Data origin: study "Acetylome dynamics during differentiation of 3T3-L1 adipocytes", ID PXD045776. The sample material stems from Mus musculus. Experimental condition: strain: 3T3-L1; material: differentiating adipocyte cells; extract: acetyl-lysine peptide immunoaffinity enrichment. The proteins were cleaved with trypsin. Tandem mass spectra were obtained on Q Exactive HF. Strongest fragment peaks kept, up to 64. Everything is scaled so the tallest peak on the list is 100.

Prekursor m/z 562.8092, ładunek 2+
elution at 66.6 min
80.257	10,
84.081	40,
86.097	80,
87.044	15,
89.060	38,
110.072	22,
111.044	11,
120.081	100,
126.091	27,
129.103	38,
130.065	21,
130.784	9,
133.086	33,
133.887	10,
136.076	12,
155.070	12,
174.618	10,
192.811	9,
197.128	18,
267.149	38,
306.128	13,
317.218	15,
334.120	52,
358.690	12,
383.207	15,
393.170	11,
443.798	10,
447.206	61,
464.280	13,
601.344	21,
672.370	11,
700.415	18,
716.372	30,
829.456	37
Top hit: (pyro)-QLALDHFK(ac)K
How sure: confident, 98%
Chemical formula: C53H81N13O14; Monoisotopic mass: 1123.6026 Da; Backbone bonds with an ion: 4 of 8; Protein match: Atlastin-3 (Atl3, Q91YH5); Position in protein: 392-400; Order taken from the database: Q1-A3, H6-F7, K8-K9
Peaks accounted for: {"84.081": "imm. K-NH3", "86.097": "imm. L/I", "110.072": "imm. H", "120.081": "imm. F", "126.091": "imm. K(ac)-NH3", "129.103": "y1-H2O", "197.128": "a2", "317.218": "y2", "358.690": "y5 2+", "601.344": "y4", "716.372": "y5", "829.456": "y6"}